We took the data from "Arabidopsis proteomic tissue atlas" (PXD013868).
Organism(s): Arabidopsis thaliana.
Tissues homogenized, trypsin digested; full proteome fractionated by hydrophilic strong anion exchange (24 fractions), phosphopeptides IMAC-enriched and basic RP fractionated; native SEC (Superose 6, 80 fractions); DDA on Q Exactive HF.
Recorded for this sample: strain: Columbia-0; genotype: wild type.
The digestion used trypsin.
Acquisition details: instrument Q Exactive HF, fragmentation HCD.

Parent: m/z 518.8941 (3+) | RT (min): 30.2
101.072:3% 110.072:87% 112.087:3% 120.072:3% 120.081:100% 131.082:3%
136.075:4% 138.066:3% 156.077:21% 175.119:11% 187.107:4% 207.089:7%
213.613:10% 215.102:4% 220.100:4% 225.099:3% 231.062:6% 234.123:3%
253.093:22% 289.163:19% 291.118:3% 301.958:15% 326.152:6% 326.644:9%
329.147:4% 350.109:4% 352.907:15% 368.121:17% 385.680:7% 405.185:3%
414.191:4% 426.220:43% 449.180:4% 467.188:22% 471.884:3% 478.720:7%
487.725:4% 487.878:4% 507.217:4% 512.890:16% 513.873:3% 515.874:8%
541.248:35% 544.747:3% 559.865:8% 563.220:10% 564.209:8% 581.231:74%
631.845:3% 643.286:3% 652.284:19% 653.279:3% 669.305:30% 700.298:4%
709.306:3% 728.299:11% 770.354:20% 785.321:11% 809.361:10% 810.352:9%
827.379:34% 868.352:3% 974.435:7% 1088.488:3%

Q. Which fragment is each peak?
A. 175.119 is y_1; 289.163 is y_2; 426.220 is y_3; 213.613 is y_3²⁺; 541.248 is y_4; 669.305 is y_5; 770.354 is y_6; 385.680 is y_6²⁺; 827.379 is y_7; 414.191 is y_7²⁺; 974.435 is y_8; 487.725 is y_8²⁺; 1088.488 is y_9; 544.747 is y_9²⁺; 709.306 is y_12²⁺; 253.093 is b_2; 368.121 is b_3; 467.188 is b_4; 581.231 is b_5; 291.118 is b_5²⁺; 728.299 is b_6; 785.321 is b_7; 652.284 is y_5-NH3; 326.152 is y_5-H2O²⁺; 326.644 is y_5-NH3²⁺; 809.361 is y_7-H2O; 810.352 is y_7-NH3; 405.185 is y_7-H2O²⁺; 478.720 is y_8-H2O²⁺; 643.286 is y_11-NH3²⁺; 700.298 is y_12-H2O²⁺; 350.109 is b_3-H2O; 449.180 is b_4-H2O; 563.220 is b_5-H2O; 564.209 is b_5-NH3; 868.352 is b_8-H2O; 225.099 is a_2; 512.890 is p-H2O³⁺; 187.107 is int(DV-CO); 215.102 is int(DV); 231.062 is int(N(deam)D); 329.147 is int(DVN); 101.072 is Imm-Q; 110.072 is Imm-H; 112.087 is Imm-R-NH3; 120.081 is Imm-F

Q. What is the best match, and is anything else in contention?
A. HN(deam)DVNFGTQDHNR 99%

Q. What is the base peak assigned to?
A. The identity of the m/z 120.081 peak is Imm-F: the immonium ion of phenylalanine.

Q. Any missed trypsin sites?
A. Missed cleavages: none.

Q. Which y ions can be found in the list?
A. y1, y2, y3, y4, y5, y6, y7, y8, y9 and y12.

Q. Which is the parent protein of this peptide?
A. Beta-D-glucopyranosyl abscisate beta-glucosidase (BGLU18, Q9SE50), residues 433 to 445; the same sequence is also encoded elsewhere (other genes: 2).